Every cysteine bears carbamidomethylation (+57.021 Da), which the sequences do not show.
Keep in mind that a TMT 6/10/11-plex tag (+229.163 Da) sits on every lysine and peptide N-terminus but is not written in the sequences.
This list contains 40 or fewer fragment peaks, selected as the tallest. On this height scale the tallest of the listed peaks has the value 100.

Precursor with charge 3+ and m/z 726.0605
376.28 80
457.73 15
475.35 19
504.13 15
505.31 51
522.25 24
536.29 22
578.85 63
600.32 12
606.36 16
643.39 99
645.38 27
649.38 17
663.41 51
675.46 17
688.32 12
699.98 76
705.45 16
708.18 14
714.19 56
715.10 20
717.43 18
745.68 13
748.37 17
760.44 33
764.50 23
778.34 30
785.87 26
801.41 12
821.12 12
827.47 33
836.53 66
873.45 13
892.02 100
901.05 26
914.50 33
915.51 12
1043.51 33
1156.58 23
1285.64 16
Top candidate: EAEELIEIEIDGTEK 99%
Modified residues: only the fixed ones
Chemical formula: C89[13C]8H160N18[15N]2O35
Calculated monoisotopic mass: 2175.1564 Da
Error: +1.5 ppm
Backbone bonds with an ion: 11 of 14
Taxon: Homo sapiens
Fragment ions:
b14-18(2+): 892.02
b9(2+): 643.39
y1: 376.28
b10(2+): 699.98
b13(2+): 836.53
b8(2+): 578.85
y2: 505.31
y4: 663.41
b13-18(2+): 827.47
y5-18: 760.44
b6: 914.50
b7: 1043.51
y5: 778.34
y4-18: 645.38
b14(2+): 901.05
b12(2+): 785.87
b7(2+): 522.25
b8: 1156.58
b11-18(2+): 748.37
y3: 606.36
b9: 1285.64
b6(2+): 457.73
y6-18: 873.45
b6 iso1: 915.51
b4: 688.32
b5: 801.41

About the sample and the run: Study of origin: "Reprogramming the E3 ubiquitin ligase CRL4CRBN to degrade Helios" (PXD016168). organism=Homo sapiens. Conditions of this sample: run type: fraction series; strain: Jurkat; material: cells; health: T-cell acute lymphoblastic leukemia cell line; time: 4 hours; tmt channels: vehicle (DMSO) x3, ALV1 1 µM, ALV2 1 µM; fraction: 2. The sample was digested using trypsin. Instrument: Orbitrap Fusion Lumos (fragmentation by CID). Fragment m/z values are accurate only to about 0.5.